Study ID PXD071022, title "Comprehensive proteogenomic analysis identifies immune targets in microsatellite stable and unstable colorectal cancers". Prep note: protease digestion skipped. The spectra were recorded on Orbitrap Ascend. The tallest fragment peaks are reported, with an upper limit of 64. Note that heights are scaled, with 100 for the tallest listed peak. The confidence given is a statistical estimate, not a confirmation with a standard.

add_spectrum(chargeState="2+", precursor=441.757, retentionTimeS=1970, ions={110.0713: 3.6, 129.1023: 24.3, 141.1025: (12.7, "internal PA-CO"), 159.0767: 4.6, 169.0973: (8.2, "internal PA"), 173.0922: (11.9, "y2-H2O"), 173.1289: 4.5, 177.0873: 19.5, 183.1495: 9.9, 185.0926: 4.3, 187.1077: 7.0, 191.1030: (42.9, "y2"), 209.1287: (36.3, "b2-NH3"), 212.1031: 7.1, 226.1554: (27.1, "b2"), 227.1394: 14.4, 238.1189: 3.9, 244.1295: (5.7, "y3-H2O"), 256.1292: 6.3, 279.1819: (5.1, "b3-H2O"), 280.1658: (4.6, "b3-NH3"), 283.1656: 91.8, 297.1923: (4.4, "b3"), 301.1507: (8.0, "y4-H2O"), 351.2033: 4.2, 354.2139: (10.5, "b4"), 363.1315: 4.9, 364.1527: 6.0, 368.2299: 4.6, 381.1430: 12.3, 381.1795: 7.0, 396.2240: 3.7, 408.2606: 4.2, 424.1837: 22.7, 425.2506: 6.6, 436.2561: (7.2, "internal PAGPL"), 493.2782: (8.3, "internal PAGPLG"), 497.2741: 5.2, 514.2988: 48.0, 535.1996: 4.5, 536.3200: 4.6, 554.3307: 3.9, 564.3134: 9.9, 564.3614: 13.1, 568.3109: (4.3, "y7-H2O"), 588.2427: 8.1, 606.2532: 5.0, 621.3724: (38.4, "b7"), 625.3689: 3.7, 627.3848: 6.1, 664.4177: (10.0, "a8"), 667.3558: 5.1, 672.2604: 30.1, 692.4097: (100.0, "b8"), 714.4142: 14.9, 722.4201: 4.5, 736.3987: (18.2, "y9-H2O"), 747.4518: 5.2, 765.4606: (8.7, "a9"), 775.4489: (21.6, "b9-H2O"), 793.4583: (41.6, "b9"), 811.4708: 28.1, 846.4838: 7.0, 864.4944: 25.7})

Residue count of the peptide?
10 residues long.

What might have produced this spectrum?
KPAGPLGATA - very strong

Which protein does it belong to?
Protein transport protein Sec24D (SEC24D, O94855), residues 43 to 52.

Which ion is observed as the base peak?
The identity of the m/z 692.4097 peak is b8: the first 8 residues (KPAGPLGA), charge 1+.